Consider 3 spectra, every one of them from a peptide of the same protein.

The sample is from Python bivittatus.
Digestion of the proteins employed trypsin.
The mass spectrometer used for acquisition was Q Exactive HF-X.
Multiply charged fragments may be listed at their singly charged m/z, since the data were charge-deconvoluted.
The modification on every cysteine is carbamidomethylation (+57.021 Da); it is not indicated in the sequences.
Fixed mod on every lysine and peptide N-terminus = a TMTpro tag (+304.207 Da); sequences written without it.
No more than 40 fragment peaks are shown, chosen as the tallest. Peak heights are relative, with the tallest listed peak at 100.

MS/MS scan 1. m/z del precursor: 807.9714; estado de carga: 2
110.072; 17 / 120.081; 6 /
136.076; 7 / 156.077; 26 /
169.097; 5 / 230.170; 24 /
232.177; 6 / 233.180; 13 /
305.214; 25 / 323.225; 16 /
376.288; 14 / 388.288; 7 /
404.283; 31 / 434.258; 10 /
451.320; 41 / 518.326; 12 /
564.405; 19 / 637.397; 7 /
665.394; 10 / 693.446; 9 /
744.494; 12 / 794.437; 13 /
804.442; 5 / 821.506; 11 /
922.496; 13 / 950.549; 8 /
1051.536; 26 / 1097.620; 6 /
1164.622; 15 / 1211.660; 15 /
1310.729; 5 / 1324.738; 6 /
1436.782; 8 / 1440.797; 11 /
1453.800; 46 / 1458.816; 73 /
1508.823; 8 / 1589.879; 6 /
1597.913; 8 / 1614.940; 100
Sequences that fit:
- VNFEQELK, 99%
Interpreted peaks: 120.081 -> immonium F; 305.214 -> whole tag; 376.288 -> a1+; 404.283 -> b1+; 451.320 -> y1+; 518.326 -> b2+; 564.405 -> y2+; 637.397 -> a3+; 665.394 -> b3+; 693.446 -> y3+; 794.437 -> b4+; 821.506 -> y4+; 922.496 -> b5+; 950.549 -> y5+; 1051.536 -> b6+; 1097.620 -> y6+; 1164.622 -> b7+; 1211.660 -> y7+; 1614.940 -> precursor+

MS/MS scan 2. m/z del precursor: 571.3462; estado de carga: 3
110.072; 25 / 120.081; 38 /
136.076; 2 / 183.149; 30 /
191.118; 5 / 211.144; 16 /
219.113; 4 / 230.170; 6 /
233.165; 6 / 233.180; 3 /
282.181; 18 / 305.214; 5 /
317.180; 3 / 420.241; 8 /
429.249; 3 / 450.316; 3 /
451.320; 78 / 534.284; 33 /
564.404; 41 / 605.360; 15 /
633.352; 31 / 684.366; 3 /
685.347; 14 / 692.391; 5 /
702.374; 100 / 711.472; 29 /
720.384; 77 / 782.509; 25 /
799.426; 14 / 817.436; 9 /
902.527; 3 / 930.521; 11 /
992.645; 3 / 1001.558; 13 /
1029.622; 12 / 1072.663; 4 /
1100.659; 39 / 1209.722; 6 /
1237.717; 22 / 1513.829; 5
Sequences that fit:
- DNVSPIAFIK, 99%
Interpreted peaks: 120.081 -> immonium F; 183.149 -> int PI-CO; 191.118 -> int AF-CO; 211.144 -> int PI; 219.113 -> int AF; 282.181 -> int PIA; 305.214 -> whole tag; 420.241 -> b1+; 429.249 -> int PIAF; 451.320 -> y1+; 534.284 -> b2+; 564.404 -> y2+; 605.360 -> a3+; 633.352 -> b3+; 692.391 -> a4+; 702.374 -> b4-H2O+; 711.472 -> y3+; 720.384 -> b4+; 782.509 -> y4+; 799.426 -> b5-H2O+; 817.436 -> b5+; 902.527 -> a6+; 930.521 -> b6+; 992.645 -> y6+; 1001.558 -> b7+

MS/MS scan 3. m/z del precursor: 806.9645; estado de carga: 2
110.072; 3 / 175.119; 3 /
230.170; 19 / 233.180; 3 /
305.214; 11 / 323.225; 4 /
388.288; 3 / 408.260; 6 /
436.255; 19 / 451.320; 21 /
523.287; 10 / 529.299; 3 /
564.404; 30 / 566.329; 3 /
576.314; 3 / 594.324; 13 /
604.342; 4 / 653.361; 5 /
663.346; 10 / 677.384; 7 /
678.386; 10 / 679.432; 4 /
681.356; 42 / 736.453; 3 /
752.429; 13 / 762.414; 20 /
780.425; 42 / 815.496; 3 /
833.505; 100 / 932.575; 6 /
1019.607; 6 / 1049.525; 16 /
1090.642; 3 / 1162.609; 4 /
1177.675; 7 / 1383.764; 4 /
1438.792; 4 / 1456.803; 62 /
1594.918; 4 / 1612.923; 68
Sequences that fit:
- MSASVPGDLK, 99%
Interpreted peaks: 305.214 -> whole tag; 408.260 -> a1+; 436.255 -> b1+; 451.320 -> y1+; 523.287 -> b2+; 564.404 -> y2+; 566.329 -> a3+; 576.314 -> b3-H2O+; 594.324 -> b3+; 653.361 -> a4+; 663.346 -> b4-H2O+; 679.432 -> y3+; 681.356 -> b4+; 736.453 -> y4+; 752.429 -> a5+; 762.414 -> b5-H2O+; 780.425 -> b5+; 815.496 -> y5-H2O+; 833.505 -> y5+; 932.575 -> y6+; 1019.607 -> y7+; 1049.525 -> b8+; 1090.642 -> y8+; 1162.609 -> b9+; 1177.675 -> y9+; 1612.923 -> precursor+

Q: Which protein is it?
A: Apolipoprotein B-100 (APOB, A0A9F3QUS3).